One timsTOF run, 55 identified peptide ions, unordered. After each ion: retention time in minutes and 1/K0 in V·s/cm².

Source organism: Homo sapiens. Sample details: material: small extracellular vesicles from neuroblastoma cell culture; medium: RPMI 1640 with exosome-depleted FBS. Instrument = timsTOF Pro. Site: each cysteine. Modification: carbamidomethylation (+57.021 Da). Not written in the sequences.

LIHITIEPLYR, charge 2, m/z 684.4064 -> 1/K0 0.992, RT 37.4 min
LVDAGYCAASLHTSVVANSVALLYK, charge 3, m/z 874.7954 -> 1/K0 1.122, RT 44.6 min
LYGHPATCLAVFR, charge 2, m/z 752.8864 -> 1/K0 1.005, RT 28.9 min
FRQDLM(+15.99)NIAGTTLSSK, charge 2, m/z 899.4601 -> 1/K0 1.107, RT 27.0 min
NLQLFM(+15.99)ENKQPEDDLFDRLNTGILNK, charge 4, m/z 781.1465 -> 1/K0 0.936, RT 45.9 min
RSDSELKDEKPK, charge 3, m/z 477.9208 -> 1/K0 0.790, RT 8.8 min
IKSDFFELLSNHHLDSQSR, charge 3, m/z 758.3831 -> 1/K0 0.893, RT 34.5 min
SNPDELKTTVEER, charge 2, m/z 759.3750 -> 1/K0 0.995, RT 15.3 min
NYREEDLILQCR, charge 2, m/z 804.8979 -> 1/K0 1.042, RT 24.9 min
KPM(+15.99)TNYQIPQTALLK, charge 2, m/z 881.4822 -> 1/K0 1.089, RT 28.2 min
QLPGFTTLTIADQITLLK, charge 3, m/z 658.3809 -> 1/K0 0.951, RT 56.9 min
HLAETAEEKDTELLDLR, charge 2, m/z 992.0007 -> 1/K0 1.193, RT 28.0 min
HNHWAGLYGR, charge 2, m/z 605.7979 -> 1/K0 0.908, RT 13.5 min
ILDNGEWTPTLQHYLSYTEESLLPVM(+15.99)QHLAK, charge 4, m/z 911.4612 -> 1/K0 1.067, RT 54.2 min
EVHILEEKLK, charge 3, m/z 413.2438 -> 1/K0 0.714, RT 24.2 min
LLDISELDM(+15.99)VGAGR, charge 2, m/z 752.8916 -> 1/K0 1.000, RT 41.4 min
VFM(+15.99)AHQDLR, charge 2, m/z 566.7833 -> 1/K0 0.897, RT 12.0 min
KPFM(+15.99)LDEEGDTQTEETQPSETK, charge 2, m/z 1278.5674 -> 1/K0 1.208, RT 20.5 min
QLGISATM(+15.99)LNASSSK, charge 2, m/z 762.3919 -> 1/K0 1.007, RT 24.9 min
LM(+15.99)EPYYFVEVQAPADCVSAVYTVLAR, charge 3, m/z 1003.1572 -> 1/K0 1.034, RT 57.6 min
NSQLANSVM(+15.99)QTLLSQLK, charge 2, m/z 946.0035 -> 1/K0 1.141, RT 45.1 min
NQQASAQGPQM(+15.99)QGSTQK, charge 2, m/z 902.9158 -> 1/K0 1.051, RT 9.1 min
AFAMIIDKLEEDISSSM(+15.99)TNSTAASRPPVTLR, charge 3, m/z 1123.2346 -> 1/K0 1.134, RT 48.9 min
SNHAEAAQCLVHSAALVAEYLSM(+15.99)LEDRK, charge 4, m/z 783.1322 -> 1/K0 0.997, RT 53.3 min
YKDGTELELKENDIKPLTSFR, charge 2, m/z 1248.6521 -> 1/K0 1.249, RT 30.8 min
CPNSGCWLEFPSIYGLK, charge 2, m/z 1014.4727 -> 1/K0 1.146, RT 51.9 min
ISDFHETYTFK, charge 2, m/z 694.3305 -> 1/K0 0.965, RT 23.6 min
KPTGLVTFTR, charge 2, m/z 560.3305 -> 1/K0 0.886, RT 19.1 min
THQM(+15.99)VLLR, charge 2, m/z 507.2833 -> 1/K0 0.858, RT 11.3 min
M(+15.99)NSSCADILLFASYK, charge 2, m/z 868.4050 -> 1/K0 1.072, RT 42.9 min
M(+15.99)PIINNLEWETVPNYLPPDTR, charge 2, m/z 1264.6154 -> 1/K0 1.310, RT 47.8 min
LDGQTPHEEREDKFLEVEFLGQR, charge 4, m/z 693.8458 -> 1/K0 0.868, RT 33.4 min
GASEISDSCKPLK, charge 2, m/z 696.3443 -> 1/K0 0.992, RT 12.3 min
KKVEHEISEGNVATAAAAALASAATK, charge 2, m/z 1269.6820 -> 1/K0 1.288, RT 33.3 min
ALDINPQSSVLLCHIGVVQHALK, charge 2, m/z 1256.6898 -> 1/K0 1.296, RT 42.0 min
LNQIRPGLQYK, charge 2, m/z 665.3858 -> 1/K0 0.973, RT 18.3 min
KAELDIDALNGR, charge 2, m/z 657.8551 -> 1/K0 0.945, RT 25.0 min
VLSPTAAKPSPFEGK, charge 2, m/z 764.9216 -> 1/K0 1.020, RT 20.3 min
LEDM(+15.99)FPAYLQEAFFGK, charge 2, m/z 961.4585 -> 1/K0 1.116, RT 54.7 min
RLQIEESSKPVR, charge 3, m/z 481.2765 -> 1/K0 0.827, RT 11.3 min
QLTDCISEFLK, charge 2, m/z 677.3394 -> 1/K0 0.963, RT 44.2 min
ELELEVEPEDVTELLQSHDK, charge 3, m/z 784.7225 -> 1/K0 1.004, RT 47.6 min
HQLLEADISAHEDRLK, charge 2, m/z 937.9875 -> 1/K0 1.162, RT 20.1 min
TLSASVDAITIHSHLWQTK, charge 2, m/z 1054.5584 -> 1/K0 1.297, RT 34.6 min
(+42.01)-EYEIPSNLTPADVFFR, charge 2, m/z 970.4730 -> 1/K0 1.116, RT 57.2 min
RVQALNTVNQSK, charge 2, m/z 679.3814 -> 1/K0 0.958, RT 10.5 min
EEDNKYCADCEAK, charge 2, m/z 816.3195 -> 1/K0 1.005, RT 9.6 min
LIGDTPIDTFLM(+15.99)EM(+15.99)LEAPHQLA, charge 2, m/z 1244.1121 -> 1/K0 1.268, RT 57.1 min
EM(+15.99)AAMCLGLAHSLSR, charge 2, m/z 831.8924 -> 1/K0 1.076, RT 28.5 min
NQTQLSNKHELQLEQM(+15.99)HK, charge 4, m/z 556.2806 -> 1/K0 0.821, RT 11.3 min
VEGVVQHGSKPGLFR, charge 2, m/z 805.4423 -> 1/K0 1.073, RT 16.3 min
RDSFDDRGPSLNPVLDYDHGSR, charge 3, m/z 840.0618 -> 1/K0 0.920, RT 27.1 min
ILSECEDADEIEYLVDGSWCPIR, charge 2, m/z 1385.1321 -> 1/K0 1.308, RT 55.4 min
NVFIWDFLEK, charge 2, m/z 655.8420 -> 1/K0 0.940, RT 53.2 min
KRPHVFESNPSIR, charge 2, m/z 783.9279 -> 1/K0 1.036, RT 11.0 min